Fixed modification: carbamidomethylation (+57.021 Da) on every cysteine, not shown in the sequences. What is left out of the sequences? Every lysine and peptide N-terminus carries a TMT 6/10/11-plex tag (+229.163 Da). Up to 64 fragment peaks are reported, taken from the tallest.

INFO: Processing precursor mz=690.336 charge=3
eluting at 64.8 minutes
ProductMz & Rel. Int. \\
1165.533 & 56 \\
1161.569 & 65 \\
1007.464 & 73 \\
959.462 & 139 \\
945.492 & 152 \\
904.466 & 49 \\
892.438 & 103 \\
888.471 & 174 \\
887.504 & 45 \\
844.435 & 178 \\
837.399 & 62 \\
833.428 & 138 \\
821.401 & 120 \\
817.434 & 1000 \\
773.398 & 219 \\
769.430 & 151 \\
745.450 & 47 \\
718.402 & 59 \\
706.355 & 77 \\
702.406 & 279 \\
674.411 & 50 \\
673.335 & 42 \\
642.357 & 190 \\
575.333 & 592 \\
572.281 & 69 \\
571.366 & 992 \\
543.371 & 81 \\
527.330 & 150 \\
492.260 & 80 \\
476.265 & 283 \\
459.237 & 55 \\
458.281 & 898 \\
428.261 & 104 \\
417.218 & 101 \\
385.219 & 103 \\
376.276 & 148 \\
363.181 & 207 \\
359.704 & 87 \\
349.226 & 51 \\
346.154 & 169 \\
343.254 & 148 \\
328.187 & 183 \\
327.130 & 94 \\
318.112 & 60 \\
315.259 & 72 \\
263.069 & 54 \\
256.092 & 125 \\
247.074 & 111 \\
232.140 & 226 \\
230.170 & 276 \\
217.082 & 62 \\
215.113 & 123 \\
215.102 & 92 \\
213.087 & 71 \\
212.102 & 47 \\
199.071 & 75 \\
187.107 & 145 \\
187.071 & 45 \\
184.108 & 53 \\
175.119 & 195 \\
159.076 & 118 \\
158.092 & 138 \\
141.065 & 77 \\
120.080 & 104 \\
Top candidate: LDLM(+15.99)DAGTDAMDVLMGR (prob. 0.99)
PTMs: oxidation on M4
Molecular formula: C82[13C]4H146N21[15N]O30S3
Calculated monoisotopic mass: 2067.9842 Da
Bonds covered: 14 of 16
Protein's organism: Rattus norvegicus
Ion assignments: [(141.065, "internal GT-H2O"), (158.092, "y1-NH3"), (159.076, "internal GT"), (175.119, "y1"), (187.071, "internal DA"), (187.107, "internal DV-CO"), (199.071, "internal TD-H2O"), (215.102, "internal DV"), (215.113, "y2-NH3"), (217.082, "internal TD"), (230.170, "tag ion"), (232.140, "y2"), (247.074, "internal MD"), (263.069, "internal M(+15.99)D"), (315.259, "a1"), (318.112, "internal DAM"), (328.187, "internal DVL"), (343.254, "b1"), (346.154, "y3-NH3"), (363.181, "y3"), (458.281, "b2"), (459.237, "y4-NH3"), (476.265, "y4"), (543.371, "a3"), (571.366, "b3"), (575.333, "y5"), (673.335, "y6-NH3"), (718.402, "b4"), (769.430, "b5-CH4SO"), (821.401, "y7"), (833.428, "b5"), (892.438, "y8"), (904.466, "b6"), (1007.464, "y9"), (1165.533, "y11")]

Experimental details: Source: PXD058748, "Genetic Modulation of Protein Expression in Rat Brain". Sample organism: Rattus norvegicus. Whole brain lysed in urea, Lys-C and trypsin digestion, 11-plex or 16-plex TMT labelling, offline basic reversed-phase fractionation, acidic LC-MS/MS on Orbitrap Fusion. Conditions of this sample: material: whole brain. Cleavage enzyme: trypsin. The peptide ions were fragmented by HCD; the mass spectrometer was Orbitrap Fusion.